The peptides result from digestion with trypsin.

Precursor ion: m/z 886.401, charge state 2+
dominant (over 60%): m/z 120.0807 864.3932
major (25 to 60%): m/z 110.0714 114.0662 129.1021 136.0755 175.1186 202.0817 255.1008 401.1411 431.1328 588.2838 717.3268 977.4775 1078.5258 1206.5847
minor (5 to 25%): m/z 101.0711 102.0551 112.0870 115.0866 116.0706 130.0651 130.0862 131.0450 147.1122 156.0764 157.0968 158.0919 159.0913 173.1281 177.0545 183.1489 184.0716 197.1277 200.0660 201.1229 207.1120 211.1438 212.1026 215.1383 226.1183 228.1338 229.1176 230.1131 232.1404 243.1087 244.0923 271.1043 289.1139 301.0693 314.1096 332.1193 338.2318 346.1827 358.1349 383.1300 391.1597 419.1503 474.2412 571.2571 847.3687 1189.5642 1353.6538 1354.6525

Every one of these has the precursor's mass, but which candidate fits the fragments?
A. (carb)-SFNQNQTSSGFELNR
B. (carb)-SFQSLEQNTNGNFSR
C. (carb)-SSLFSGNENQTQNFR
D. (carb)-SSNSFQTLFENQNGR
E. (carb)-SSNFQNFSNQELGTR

Choice D, (carb)-SSNSFQTLFENQNGR. Ion matches (b and y): 2 for A, 2 for B, 2 for C, 14 for D and 3 for E.

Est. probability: 0.90
Fragment assignments:
101.0711,immonium Q
102.0551,immonium E
112.0870,immonium R-NH3
120.0807,immonium F
131.0450,b_1
158.0919,y_1-NH3
175.1186,y_1
184.0716,internal SN-H2O
197.1277,internal TL-H2O
200.0660,b_2-H2O
202.0817,internal SN
212.1026,internal QT-H2O
215.1383,internal TL
230.1131,internal QT
232.1404,y_2
243.1087,internal NQ
244.0923,internal EN
271.1043,internal SNS-H2O
289.1139,internal SNS
314.1096,b_3-H2O
332.1193,b_3
346.1827,y_3
391.1597,a_4
401.1411,b_4-H2O
419.1503,b_4
474.2412,y_4
571.2571,y_5-NH3
588.2838,y_5
717.3268,y_6
847.3687,y_7-NH3
864.3932,y_7
977.4775,y_8
1078.5258,y_9
1189.5642,y_10-NH3
1206.5847,y_10
1353.6538,y_11
1354.6525,y_11 iso1